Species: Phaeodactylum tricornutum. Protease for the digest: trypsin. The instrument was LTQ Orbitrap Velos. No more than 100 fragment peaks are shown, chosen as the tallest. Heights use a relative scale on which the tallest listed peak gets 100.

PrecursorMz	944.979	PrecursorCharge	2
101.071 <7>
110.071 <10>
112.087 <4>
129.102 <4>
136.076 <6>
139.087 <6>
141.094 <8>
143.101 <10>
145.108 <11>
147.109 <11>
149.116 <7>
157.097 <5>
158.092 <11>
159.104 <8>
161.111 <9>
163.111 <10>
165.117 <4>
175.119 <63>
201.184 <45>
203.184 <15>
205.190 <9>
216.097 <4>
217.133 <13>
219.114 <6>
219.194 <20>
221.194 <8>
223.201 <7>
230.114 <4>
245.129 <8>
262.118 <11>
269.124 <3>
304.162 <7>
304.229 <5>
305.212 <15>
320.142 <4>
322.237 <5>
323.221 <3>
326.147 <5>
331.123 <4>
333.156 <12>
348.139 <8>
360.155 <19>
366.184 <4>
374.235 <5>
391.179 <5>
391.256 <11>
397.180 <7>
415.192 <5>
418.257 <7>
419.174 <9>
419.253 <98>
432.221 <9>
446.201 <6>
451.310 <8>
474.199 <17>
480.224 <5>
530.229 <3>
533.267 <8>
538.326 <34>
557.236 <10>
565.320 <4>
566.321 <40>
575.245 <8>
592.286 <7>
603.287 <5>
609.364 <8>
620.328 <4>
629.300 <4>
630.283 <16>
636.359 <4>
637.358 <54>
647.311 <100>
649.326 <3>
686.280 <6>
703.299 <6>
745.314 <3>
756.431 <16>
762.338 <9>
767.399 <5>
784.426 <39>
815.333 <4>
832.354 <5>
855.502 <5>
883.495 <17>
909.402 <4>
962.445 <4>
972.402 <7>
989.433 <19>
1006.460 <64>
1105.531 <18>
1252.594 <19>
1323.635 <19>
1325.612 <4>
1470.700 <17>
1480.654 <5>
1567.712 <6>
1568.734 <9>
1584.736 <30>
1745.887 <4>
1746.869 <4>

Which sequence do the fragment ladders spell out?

With a charge of 2+, the precursor at m/z 944.979 amounts to 1887.943 Da as a neutral molecule.

Starting from water plus a proton (19.018), the y series reads from the C-terminus:
y1 175.119: +156.101 = R
y2 304.162: +129.043 = E
y3 432.221: +128.059 = Q
y4 533.267: +101.046 = T
y5 647.311: +114.044 = N
y6 762.338: +115.027 = D
y7 909.402: +147.064 = F
y8 1006.460: +97.058 = P
y9 1105.531: +99.071 = V
y10 1252.594: +147.063 = F
y11 1323.635: +71.041 = A
y12 1470.700: +147.065 = F
MH+ exceeds the last y ion by 418.25, corresponding to N with the terminal +304.21

From the N-terminus, the b series, with one proton (1.007) as its origin:
b1 419.253: +418.246 = N with the terminal +304.21
b2 566.321: +147.068 = F
b3 637.358: +71.037 = A
b4 784.426: +147.068 = F
b5 883.495: +99.069 = V

[iTRAQ8plex]-NFAFVPFDNTQER matches; calculated mass 1887.942 Da.

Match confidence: firm, 99%
Ions assigned: 175.12 y1+; 304.16 y2+; 432.22 y3+; 533.27 y4+; 647.31 y5+; 762.34 y6+; 909.40 y7+; 1006.46 y8+; 1105.53 y9+; 1252.59 y10+; 1323.64 y11+; 1470.70 y12+; 419.25 b1+; 566.32 b2+; 637.36 b3+; 784.43 b4+; 883.50 b5+; 158.09 y1-NH3+; 415.19 y3-NH3+; 629.30 y5-H2O+; 630.28 y5-NH3+; 745.31 y6-NH3+; 446.20 y7-H2O++; 989.43 y8-NH3+; 620.33 b3-NH3+; 767.40 b4-NH3+; 391.26 a1+; 538.33 a2+; 609.36 a3+; 756.43 a4+; 855.50 a5+; 216.10 int. NT; 217.13 int. PF-CO; 219.11 int. FA; 230.11 int. TQ; 245.13 int. PF; 331.12 int. DNT; 360.16 int. PFD; 366.18 int. FAF; 474.20 int. PFDN; 575.25 int. PFDNT; 703.30 int. PFDNTQ; 101.07 Q immonium; 112.09 R-NH3 immonium; 305.21 intact tag